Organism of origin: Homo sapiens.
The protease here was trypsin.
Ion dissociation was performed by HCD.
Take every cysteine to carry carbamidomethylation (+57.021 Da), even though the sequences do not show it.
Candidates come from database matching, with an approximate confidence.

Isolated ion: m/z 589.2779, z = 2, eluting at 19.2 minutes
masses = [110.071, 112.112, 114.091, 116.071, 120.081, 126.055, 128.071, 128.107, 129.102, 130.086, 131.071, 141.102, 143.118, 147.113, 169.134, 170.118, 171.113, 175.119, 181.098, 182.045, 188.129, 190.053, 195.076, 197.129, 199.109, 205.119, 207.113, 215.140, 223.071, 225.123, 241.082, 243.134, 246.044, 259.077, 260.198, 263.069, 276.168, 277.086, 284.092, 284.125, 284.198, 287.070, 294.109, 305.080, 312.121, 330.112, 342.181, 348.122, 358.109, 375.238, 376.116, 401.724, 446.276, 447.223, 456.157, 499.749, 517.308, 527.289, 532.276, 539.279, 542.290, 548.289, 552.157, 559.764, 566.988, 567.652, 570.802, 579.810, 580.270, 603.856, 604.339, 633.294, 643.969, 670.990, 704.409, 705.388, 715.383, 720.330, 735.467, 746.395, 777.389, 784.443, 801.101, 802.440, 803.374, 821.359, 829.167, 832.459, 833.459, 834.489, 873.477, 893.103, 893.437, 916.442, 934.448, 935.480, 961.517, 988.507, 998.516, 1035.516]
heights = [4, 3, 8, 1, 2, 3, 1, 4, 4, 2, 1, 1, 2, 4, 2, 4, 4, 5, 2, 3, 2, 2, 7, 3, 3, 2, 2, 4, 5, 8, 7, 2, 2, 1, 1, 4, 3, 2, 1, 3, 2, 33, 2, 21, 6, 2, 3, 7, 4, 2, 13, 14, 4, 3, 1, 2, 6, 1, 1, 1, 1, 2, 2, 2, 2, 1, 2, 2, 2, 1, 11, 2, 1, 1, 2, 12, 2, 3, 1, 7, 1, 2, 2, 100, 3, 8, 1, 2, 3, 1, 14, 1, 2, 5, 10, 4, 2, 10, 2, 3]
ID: [Acetyl]-M[Oxidation]DAPTSAAVTR (very high)
Chemical formula: C47H80N14O19S
Mass error: -2.8 ppm
Bond coverage: 10 of 10
Residues whose order the peaks leave open: none
Matched peaks: y8 at 802.440 | b2-H2O at 287.070 | b2 at 305.080 | y8 2+ at 401.724 | y9 at 873.477 | b3 at 376.116 | y7 at 705.388 | y6 at 604.339 | y10 at 988.507 | b2-CH4SO at 241.082 | a3 at 348.122 | b3-CH4SO at 312.121 | y5 at 517.308 | y1 at 175.119 | b3-H2O at 358.109 | int(AV) at 171.113 | y4 at 446.276 | int(DAP) at 284.125 | y2 at 276.168 | int(PT) at 199.109 | precursor-H2O 2+ at 580.270 | a2 at 277.086 | int(PT-H2O) at 181.098 | int(AV-CO) at 143.118 | b1 at 190.053 | y3 at 375.238